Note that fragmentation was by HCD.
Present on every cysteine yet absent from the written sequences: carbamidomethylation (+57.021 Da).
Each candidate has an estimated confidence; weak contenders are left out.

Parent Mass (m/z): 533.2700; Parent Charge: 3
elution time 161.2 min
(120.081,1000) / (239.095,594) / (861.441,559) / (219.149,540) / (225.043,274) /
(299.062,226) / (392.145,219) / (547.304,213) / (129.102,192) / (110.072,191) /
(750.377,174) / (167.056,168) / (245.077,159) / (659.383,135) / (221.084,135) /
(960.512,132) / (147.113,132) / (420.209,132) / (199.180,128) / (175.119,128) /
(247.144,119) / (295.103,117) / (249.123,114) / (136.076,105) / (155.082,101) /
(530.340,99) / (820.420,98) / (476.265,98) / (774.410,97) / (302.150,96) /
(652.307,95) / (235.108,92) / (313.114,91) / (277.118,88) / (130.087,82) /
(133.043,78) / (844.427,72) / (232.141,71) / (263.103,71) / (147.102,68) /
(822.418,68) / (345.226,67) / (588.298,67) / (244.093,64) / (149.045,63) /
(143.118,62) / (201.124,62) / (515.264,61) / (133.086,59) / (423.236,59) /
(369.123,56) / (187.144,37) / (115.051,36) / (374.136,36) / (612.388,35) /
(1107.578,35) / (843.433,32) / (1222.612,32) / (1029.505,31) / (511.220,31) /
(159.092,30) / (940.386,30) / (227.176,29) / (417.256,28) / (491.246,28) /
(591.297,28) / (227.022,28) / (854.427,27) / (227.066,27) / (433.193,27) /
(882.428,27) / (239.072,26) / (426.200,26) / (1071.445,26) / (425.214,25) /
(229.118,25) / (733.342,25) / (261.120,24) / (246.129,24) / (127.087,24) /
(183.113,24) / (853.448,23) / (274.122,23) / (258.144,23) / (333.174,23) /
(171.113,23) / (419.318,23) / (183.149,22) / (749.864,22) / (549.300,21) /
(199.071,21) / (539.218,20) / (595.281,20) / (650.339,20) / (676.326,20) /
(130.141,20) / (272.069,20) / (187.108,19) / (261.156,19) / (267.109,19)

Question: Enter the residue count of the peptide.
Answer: A total of 13 residues.

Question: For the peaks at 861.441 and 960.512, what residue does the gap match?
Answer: A gap of 99.071 fits valine (V), residue mass 99.068.

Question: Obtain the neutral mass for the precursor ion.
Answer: Applying (m/z − 1.00728) × 3 yields 1596.788 Da.

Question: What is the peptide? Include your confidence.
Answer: VFEDFVSDELRNK (very likely, 90%)

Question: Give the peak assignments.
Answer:
147.11 y(1)
261.16 y(2)
417.26 y(3)
530.34 y(4)
659.38 y(5)
774.41 y(6)
861.44 y(7)
960.51 y(8)
1107.58 y(9)
1222.61 y(10)
676.33 y(11)^2
749.86 y(12)^2
247.14 b(2)
129.10 y(1)-H2O
130.09 y(1)-NH3
843.43 y(7)-H2O
219.15 a(2)
374.14 internal FED-H2O
392.15 internal FED
539.22 internal FEDF
120.08 F immonium

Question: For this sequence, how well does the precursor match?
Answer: With a calculated m/z of 533.2667, the error comes to +6.1 ppm.

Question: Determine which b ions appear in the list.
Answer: b2.

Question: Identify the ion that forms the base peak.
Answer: m/z 120.081 = F immonium; the immonium ion of phenylalanine.

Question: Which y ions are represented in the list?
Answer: y1, y2, y3, y4, y5, y6, y7, y8, y9, y10, y11 and y12.